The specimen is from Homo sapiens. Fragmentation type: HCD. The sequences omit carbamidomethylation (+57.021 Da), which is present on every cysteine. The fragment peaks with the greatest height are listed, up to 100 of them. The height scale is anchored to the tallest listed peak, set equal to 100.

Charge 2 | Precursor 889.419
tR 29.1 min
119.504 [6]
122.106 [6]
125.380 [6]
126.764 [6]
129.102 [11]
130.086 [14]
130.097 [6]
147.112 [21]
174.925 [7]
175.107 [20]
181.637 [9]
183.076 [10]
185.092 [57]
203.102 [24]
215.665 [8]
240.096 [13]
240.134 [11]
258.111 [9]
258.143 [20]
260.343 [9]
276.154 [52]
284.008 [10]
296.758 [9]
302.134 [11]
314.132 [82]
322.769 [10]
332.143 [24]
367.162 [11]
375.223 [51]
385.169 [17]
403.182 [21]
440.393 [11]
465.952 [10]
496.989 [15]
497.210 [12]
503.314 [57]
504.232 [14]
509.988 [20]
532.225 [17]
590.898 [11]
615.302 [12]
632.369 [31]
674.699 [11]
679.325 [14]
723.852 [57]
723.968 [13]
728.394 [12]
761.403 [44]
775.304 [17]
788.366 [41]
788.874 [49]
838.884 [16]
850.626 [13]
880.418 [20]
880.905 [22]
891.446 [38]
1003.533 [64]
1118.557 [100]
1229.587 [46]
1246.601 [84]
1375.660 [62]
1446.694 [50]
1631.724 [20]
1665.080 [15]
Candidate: TTEAEQDIEEEKVEK, probability 99%
Formula: C73H120N18O33
Bond coverage: 13 of 14
Measured neutral mass: 1776.823 Da
Fragment annotation: [(129.102, "y1-H2O"), (130.086, "y1-NH3"), (147.112, "y1"), (175.107, "a2"), (185.092, "b2-H2O"), (203.102, "b2"), (258.143, "y2-H2O"), (276.154, "y2"), (302.134, "int(TEA)"), (314.132, "b3-H2O"), (332.143, "b3"), (375.223, "y3"), (385.169, "b4-H2O"), (403.182, "b4"), (503.314, "y4"), (504.232, "a5"), (532.225, "b5"), (615.302, "y10-NH3++"), (632.369, "y5"), (679.325, "y11-H2O++"), (723.852, "y12++"), (761.403, "y6"), (775.304, "b7"), (788.366, "y13++"), (788.874, "y13++ isotope"), (838.884, "y14++"), (880.418, "precursor-H2O++"), (880.905, "precursor-NH3++"), (1003.533, "y8"), (1118.557, "y9"), (1229.587, "y10-NH3"), (1246.601, "y10"), (1375.660, "y11"), (1446.694, "y12"), (1631.724, "b14")]